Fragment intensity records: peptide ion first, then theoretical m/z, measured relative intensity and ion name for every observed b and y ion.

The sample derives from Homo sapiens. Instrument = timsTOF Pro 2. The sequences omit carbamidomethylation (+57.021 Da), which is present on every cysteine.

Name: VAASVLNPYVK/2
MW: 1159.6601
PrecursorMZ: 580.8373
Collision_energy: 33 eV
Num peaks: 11
242.150 159 b3
329.182 157 b4
409.245 116 y3
506.297 999 y4
620.340 553 y5
655.377 268 b7
733.424 320 y6
832.493 266 y7
919.525 306 y8
990.562 237 y9
1061.599 235 y10

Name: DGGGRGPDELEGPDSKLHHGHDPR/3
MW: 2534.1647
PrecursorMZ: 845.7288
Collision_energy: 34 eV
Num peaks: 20
272.172 631 y2
477.717 347 b10++
524.258 369 y4
581.279 227 y5
592.308 510 y10++
712.301 503 b8
718.338 404 y6
784.353 510 b16++
847.922 574 y15++
855.397 64 y7
909.424 142 b18++
912.443 376 y16++
954.428 269 b10
968.481 574 y8
969.956 581 y17++
977.954 602 b19++
1074.994 439 b21++
1132.507 999 b22++
1140.492 163 b12
1352.571 276 b14

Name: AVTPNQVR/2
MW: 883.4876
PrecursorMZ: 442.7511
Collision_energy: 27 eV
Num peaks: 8
272.160 96 b3
274.187 70 y2
402.246 173 y3
516.289 392 y4
611.315 55 b6
613.342 999 y5
714.389 653 y6
813.458 58 y7

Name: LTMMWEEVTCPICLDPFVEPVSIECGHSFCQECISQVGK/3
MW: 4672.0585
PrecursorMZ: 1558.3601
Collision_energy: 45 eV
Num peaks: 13
518.293 408 y5
791.408 479 y7
920.451 744 y8
921.384 449 b7
963.401 612 y16++
1020.453 724 b8
1063.459 550 y18++
1121.501 744 b9
1161.519 999 y20++
1397.635 418 y24++
1455.149 744 y25++
1591.706 102 y27++
1696.775 550 y29++

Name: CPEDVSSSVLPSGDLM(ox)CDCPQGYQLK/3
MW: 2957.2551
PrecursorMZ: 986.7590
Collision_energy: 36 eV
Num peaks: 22
260.197 293 y2
388.255 471 y3
417.229 611 y7++
551.319 445 y4
601.229 471 b5
608.340 325 y5
688.261 344 b6
708.291 420 y11++
764.833 566 y12++
775.293 280 b7
822.347 713 y13++
833.452 566 y7
850.857 458 y14++
862.325 146 b8
942.900 999 y16++
961.393 70 b9
993.482 305 y8
999.442 261 y17++
1048.976 649 y18++
1074.477 395 b10
1108.509 490 y9
1415.575 242 y11

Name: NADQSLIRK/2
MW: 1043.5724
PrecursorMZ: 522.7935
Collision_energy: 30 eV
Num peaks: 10
301.114 174 b3
303.214 152 y2
416.298 197 y3
429.173 77 b4
529.382 215 y4
616.414 775 y5
629.289 163 b6
744.473 566 y6
859.500 999 y7
930.537 204 y8